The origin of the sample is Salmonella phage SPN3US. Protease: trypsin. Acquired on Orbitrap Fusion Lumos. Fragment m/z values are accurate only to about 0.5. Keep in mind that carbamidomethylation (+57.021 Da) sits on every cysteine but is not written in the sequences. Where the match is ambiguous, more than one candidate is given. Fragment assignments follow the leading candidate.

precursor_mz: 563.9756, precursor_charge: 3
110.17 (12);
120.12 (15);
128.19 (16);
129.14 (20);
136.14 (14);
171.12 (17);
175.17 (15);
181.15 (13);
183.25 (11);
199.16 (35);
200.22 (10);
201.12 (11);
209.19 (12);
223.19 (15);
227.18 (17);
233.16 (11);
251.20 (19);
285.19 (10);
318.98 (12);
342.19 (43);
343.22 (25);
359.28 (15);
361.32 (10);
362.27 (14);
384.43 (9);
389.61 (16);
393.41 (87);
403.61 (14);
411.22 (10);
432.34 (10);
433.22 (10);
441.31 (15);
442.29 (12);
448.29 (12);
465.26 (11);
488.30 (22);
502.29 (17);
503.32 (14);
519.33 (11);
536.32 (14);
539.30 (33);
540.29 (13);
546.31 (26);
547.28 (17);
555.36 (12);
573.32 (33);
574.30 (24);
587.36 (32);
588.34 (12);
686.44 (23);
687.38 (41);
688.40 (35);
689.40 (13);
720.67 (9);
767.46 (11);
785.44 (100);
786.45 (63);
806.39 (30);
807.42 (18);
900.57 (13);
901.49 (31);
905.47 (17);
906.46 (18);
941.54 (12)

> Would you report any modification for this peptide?
The answer is no.

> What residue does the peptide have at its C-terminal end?
Arginine, symbol R.

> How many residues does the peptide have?
It contains 15 residues.

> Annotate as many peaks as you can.
y1 +R: 175.17
y3 +AL: 359.28
y4 +E: 488.30
y5 +V: 587.36
y6 +T: 688.40
y7 +P: 785.44
y7(2+): 393.41
y9 +GV: 941.54
y13(2+): 720.67
b2 +LH: 251.20
b3 +C: 411.22
b4 +Q: 539.30
b7 +PLG: 806.39
b7(2+): 403.61
b8 +V: 905.47
y3-NH3: 342.19
b2-H2O: 233.16
a2: 223.19
immonium H: 110.17
b4 isotope: 540.29
y5 isotope: 588.34
y6 isotope: 689.40
y7 isotope: 786.45
b7 isotope: 807.42

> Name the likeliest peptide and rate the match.
1. LHCQPLGVPTVEALR (99%)